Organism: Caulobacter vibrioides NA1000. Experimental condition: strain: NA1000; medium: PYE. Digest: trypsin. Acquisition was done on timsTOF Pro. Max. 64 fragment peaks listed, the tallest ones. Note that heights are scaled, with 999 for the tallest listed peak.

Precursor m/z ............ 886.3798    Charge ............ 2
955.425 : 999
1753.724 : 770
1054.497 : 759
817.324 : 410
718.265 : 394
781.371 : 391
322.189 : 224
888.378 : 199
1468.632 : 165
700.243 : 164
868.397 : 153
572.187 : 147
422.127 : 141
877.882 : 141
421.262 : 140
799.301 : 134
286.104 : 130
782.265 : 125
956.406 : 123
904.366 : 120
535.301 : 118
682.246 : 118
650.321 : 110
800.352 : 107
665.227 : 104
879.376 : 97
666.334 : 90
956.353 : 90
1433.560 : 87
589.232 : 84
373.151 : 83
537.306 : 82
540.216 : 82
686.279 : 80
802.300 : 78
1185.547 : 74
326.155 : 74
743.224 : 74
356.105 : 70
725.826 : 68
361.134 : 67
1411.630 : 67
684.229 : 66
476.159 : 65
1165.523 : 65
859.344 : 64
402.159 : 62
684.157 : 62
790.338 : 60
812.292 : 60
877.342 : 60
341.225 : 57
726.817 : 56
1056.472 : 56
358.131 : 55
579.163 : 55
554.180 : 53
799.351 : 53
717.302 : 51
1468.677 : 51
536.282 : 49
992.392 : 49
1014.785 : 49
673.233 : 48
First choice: SSEGNNEVSSDMNVFR
Reliability: secure
Calculated monoisotopic mass: 1770.7479 Da
Mass error: -1.6 ppm
Intensity explained: 57%
Backbone bonds with an ion: 12 of 15
Protein match: TonB-dependent receptor (CCNA_01021, A0A0H3C6A4)
Species: Caulobacter vibrioides
Neutral mass: 1770.745 Da
Stretches of unproven order: F15-R16
Peak labels:
955.425 : 999 = y8
1753.724 : 770 = none
1054.497 : 759 = y9
817.324 : 410 = b8
718.265 : 394 = b7
781.371 : 391 = y6
322.189 : 224 = y2
888.378 : 199 = none
1468.632 : 165 = y13
700.243 : 164 = b7-H2O
868.397 : 153 = y7
572.187 : 147 = b6-NH3
422.127 : 141 = none
877.882 : 141 = parent-NH3++
421.262 : 140 = y3
799.301 : 134 = none
286.104 : 130 = b3-H2O
782.265 : 125 = none
956.406 : 123 = none
904.366 : 120 = b9
535.301 : 118 = y4
682.246 : 118 = none
650.321 : 110 = none
800.352 : 107 = none
665.227 : 104 = none
879.376 : 97 = none
666.334 : 90 = y5
956.353 : 90 = none
1433.560 : 87 = b14-NH3
589.232 : 84 = b6
373.151 : 83 = none
537.306 : 82 = none
540.216 : 82 = none
686.279 : 80 = none
802.300 : 78 = none
1185.547 : 74 = none
326.155 : 74 = none
743.224 : 74 = none
356.105 : 70 = none
725.826 : 68 = y13-H2O++
361.134 : 67 = b4
1411.630 : 67 = y12
684.229 : 66 = none
476.159 : 65 = none
1165.523 : 65 = y10-H2O
859.344 : 64 = none
402.159 : 62 = none
684.157 : 62 = none
790.338 : 60 = y14-H2O++
812.292 : 60 = none
877.342 : 60 = none
341.225 : 57 = none
726.817 : 56 = none
1056.472 : 56 = none
358.131 : 55 = none
579.163 : 55 = none
554.180 : 53 = none
799.351 : 53 = y14++
717.302 : 51 = none
1468.677 : 51 = none
536.282 : 49 = none
992.392 : 49 = none
1014.785 : 49 = none
673.233 : 48 = none